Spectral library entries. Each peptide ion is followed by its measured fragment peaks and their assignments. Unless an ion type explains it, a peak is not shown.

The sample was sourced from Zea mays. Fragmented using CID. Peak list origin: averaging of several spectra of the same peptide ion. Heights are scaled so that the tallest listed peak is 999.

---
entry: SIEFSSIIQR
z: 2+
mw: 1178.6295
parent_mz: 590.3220
mz: [201.119, 286.146, 303.173, 330.159, 399.230, 416.257, 529.338, 546.248, 616.368, 685.390, 703.399, 832.455, 850.467, 961.497, 979.506]
int: [62, 40, 86, 153, 47, 191, 158, 36, 416, 43, 921, 45, 915, 119, 999]
assignment: ["b2", "y2-NH3", "y2", "b3", "y3-NH3", "y3", "y4", "b5-H2O", "y5", "y6-H2O", "y6", "y7-H2O", "y7", "y8-H2O", "y8"]
Estimated probability: 0.99

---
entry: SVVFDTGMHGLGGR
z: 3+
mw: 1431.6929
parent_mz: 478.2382
mz: [272.130, 289.157, 364.140, 402.245, 434.203, 443.215, 459.259, 491.726, 500.727, 565.749, 574.259, 596.318, 623.799, 727.347, 784.376, 885.428, 886.421, 1000.447, 1147.515]
int: [137, 132, 83, 68, 82, 225, 869, 120, 550, 126, 999, 867, 285, 229, 637, 453, 153, 719, 83]
assignment: ["y3-NH3", "y3", "int FDT", "y4", "y9-H2O^2", "y9^2", "y5", "y10-H2O^2", "y10^2", "y11-NH3^2", "y11^2", "y6", "y12^2", "y7", "y8", "y9", "y9+i", "y10", "y11"]
Estimated probability: 0.99